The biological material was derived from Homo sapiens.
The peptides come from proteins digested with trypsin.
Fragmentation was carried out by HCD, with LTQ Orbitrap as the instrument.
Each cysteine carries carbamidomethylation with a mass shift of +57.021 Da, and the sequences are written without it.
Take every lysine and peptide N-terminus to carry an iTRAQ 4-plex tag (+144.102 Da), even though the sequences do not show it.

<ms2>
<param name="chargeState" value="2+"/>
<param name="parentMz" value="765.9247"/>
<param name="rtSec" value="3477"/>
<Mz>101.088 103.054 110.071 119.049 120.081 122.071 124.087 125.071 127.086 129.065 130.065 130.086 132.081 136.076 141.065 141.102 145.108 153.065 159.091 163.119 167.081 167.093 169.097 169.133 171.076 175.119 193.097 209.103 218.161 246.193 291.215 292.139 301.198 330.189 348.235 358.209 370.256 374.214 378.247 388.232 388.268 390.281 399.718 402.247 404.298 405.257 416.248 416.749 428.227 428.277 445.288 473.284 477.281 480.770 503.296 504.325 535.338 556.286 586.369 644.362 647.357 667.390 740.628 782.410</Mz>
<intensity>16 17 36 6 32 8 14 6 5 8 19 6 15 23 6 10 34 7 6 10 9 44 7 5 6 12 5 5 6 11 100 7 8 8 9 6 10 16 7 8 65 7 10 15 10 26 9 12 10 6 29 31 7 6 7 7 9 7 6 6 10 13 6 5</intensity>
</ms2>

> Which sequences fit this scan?
ATGVLYDYVNK
Match confidence: 99%

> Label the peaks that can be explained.
291.215 [y1]; 405.257 [y2]; 504.325 [y3]; 667.390 [y4]; 782.410 [y5]; 374.214 [b3]; 473.284 [b4]; 586.369 [b5]; 388.232 [y2-NH3]; 445.288 [a4]; 136.076 [imm(Y)]; 145.108 [tag ion]